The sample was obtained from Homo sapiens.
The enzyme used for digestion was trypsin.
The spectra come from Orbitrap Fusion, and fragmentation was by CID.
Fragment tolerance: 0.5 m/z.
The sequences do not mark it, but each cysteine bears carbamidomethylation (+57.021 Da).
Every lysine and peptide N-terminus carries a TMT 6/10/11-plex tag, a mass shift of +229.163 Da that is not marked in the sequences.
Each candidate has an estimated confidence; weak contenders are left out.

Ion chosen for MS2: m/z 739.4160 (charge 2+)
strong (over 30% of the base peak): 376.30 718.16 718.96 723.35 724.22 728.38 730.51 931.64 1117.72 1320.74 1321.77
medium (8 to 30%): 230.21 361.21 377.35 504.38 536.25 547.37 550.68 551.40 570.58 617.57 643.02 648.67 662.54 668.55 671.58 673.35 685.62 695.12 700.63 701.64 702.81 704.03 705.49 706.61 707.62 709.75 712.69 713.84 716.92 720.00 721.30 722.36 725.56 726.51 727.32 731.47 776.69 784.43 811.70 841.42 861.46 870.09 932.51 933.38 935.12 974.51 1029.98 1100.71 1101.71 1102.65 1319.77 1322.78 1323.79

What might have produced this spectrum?
#1 MWGEQLQK (probable, 95%)

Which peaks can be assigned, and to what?
361.21: b1 | 376.30: y1 | 504.38: y2 | 547.37: b2 | 617.57: y3 | 730.51: prec-H2O++ | 861.46: b5 | 931.64: y6 | 932.51: y6 iso1 | 974.51: b6 | 1100.71: y7-NH3 | 1102.65: b7 | 1117.72: y7

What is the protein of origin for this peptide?
Synaptojanin-2 (SYNJ2, O15056), residues 606 to 613.